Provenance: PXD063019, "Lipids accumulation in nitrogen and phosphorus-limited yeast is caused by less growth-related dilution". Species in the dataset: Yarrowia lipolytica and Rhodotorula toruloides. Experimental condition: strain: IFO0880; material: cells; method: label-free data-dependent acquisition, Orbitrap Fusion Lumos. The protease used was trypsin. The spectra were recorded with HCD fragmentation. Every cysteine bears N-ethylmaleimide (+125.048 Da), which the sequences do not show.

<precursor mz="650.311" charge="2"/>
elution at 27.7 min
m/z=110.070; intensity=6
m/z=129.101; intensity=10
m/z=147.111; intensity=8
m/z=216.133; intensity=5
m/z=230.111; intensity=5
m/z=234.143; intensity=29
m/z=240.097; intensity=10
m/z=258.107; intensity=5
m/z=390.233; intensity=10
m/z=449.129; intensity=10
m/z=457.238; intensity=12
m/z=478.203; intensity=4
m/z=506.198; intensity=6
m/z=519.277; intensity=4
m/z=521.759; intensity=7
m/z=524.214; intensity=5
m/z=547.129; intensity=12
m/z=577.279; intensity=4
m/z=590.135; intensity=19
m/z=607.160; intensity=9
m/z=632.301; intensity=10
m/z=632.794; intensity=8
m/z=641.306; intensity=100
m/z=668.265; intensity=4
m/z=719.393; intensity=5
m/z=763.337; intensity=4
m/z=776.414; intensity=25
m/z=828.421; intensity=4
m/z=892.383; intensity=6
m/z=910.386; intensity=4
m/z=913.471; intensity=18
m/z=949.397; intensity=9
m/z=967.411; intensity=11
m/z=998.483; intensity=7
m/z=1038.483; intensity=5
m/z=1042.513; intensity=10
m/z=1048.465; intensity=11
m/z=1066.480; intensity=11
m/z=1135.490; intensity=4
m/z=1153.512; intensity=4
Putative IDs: {"EQEHGSLEGVSK": "very strong"}
Elemental formula: C53H86N16O22 | Share of listed intensity explained: 81% | Bond coverage: 10 of 11 | Termini: one end was not made by the enzyme | Residues whose order the peaks leave open: E1-Q2
What each peak is:
prec-H2O++	641.31
y2	234.14
y8	776.41
y9	913.47
y9++	457.24
b10	1066.48
b9	967.41
b10-H2O	1048.47
y1-H2O	129.10
b2-H2O	240.10
y4	390.23
y10	1042.51
b9-H2O	949.40
y1	147.11
y10++	521.76
immonium H	110.07
b4-H2O	506.20
b8-H2O	892.38
a2	230.11
y7	719.39
a10	1038.48
y2-H2O	216.13
b4	524.21
b2	258.11
b6	668.27
b8	910.39
b11-H2O	1135.49
b7-H2O	763.34
b11	1153.51
y5	519.28
y11-NH3++	577.28